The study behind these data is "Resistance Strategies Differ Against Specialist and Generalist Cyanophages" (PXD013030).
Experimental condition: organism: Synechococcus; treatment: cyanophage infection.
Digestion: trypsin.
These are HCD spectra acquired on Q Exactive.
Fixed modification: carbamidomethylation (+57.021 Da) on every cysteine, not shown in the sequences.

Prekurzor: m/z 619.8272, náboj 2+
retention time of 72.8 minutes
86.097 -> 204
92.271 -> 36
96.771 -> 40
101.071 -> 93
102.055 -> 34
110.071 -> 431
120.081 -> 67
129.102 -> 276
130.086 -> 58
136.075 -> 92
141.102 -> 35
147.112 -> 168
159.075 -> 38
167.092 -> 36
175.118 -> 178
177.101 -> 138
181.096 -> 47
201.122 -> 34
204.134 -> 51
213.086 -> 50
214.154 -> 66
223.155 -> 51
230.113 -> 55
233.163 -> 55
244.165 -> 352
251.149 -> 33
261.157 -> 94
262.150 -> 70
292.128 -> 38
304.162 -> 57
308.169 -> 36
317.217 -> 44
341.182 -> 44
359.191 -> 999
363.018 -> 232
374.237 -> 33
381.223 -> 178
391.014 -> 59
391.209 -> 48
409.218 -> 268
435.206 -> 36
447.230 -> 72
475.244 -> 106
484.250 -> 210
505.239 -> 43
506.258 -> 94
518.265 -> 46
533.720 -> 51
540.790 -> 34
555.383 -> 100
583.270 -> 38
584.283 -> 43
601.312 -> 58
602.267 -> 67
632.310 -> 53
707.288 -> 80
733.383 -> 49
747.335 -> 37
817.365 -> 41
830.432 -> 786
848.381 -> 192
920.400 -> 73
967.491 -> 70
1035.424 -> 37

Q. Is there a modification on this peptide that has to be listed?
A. Modifications to report: none.

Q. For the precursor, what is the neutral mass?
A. Taking the proton mass 1.00728 off the m/z and then multiplying by 2 gives 1237.640 Da.

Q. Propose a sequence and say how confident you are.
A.
1) SALHPSQTLER (99%)

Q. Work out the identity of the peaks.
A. y(7) = 830.43, imm. H = 110.07, a(3) = 244.17, b(4) = 409.22, y(8)²⁺ = 484.25, imm. L/I = 86.10, a(4) = 381.22, y(1) = 175.12, y(8)-H2O²⁺ = 475.24, imm. Q = 101.07, y(8) = 967.49, y(2) = 304.16, y(6) = 733.38, b(4)-H2O = 391.21, b(2) = 159.08, y(9)²⁺ = 540.79, imm. E = 102.06

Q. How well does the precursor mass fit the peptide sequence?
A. Error in ppm: -1.3 (calculated m/z 619.8280).

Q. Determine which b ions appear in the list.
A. b2 and b4.

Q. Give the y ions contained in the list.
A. y1, y2, y6, y7, y8 and y9.